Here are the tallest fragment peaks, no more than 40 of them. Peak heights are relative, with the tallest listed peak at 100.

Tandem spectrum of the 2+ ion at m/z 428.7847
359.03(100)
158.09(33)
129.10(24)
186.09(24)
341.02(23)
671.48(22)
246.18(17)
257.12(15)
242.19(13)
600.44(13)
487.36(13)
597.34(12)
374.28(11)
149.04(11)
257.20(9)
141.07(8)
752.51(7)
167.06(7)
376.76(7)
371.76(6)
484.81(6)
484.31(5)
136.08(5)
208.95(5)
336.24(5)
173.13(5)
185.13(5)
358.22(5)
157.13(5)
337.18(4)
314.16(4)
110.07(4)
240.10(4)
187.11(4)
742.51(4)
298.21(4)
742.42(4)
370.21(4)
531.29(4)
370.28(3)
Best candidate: NAAILKKV
Reliability: 0.99
Mods: none
Monoisotopic mass: 855.5542 Da
Precursor error: +0.8 ppm
Share of listed intensity explained: 38%
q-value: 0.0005
From protein: S-phase kinase-associated protein 1 (SKP1, P63208)
Location: 51-58
Order not shown by the fragments: K7-V8
Interpreted peaks:
359.03(100) [n/a]
158.09(33) [a2]
129.10(24) [n/a]
186.09(24) [b2]
341.02(23) [n/a]
671.48(22) [y6]
246.18(17) [y2]
257.12(15) [b3]
242.19(13) [n/a]
600.44(13) [y5]
487.36(13) [y4]
597.34(12) [n/a]
374.28(11) [y3]
149.04(11) [n/a]
257.20(9) [n/a]
141.07(8) [n/a]
752.51(7) [n/a]
167.06(7) [n/a]
376.76(7) [n/a]
371.76(6) [y7^2+]
484.81(6) [n/a]
484.31(5) [n/a]
136.08(5) [n/a]
208.95(5) [n/a]
336.24(5) [y6^2+]
173.13(5) [n/a]
185.13(5) [n/a]
358.22(5) [n/a]
157.13(5) [n/a]
337.18(4) [n/a]
314.16(4) [n/a]
110.07(4) [n/a]
240.10(4) [b3-NH3]
187.11(4) [n/a]
742.51(4) [y7]
298.21(4) [int AIL]
742.42(4) [n/a]
370.21(4) [b4]
531.29(4) [n/a]
370.28(3) [int LKK]

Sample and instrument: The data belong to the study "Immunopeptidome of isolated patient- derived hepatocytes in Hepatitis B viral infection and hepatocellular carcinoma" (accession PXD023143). The sample was prepared from Homo sapiens. Sample details: extract: HLA-I bound peptides (immunoprecipitation). No digest: the peptides were measured without adding a protease. The peptide ions were fragmented by HCD; the mass spectrometer was Orbitrap Fusion Lumos.